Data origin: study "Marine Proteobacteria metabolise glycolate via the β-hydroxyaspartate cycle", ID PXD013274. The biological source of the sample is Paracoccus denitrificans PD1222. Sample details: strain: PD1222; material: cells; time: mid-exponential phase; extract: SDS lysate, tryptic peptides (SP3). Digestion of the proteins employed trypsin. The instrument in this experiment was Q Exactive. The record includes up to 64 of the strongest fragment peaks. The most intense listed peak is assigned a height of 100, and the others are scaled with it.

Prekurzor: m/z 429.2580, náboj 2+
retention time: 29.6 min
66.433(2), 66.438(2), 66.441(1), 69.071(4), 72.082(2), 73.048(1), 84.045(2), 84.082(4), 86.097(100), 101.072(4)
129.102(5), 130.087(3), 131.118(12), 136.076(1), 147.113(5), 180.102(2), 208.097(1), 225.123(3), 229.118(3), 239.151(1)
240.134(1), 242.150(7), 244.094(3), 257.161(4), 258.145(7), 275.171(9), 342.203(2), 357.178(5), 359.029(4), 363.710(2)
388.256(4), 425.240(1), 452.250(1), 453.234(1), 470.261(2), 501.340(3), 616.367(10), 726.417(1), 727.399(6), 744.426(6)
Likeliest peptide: IQDLIQK
ID confidence: 99%
PTMs: none; Molecular formula: C38H68N10O12; Calculated mass: 856.5018 Da; Mass error: -0.4 ppm; Matched intensity: 84%; Bond coverage: 6 of 6; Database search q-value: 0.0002; Protein match: aldehyde dehydrogenase (NAD(+)) (Pden_2755, A1B5P5); Protein positions: 336-342; Neutral mass: 856.501 Da; Residues the ladder does not order: none
What each peak is:
84.045: imm. Q-NH3
84.082: imm. K-NH3
86.097: imm. L/I
101.072: imm. Q
129.102: y1-H2O
130.087: y1-NH3
147.113: y1
225.123: b2-NH3
229.118: internal DL
242.150: b2
244.094: internal QD
257.161: y2-H2O
258.145: y2-NH3
275.171: y2
342.203: internal DLI
357.178: b3
363.710: y6-H2O^2
388.256: y3
452.250: b4-H2O
453.234: b4-NH3
470.261: b4
501.340: y4
616.367: y5
726.417: y6-H2O
727.399: y6-NH3
744.426: y6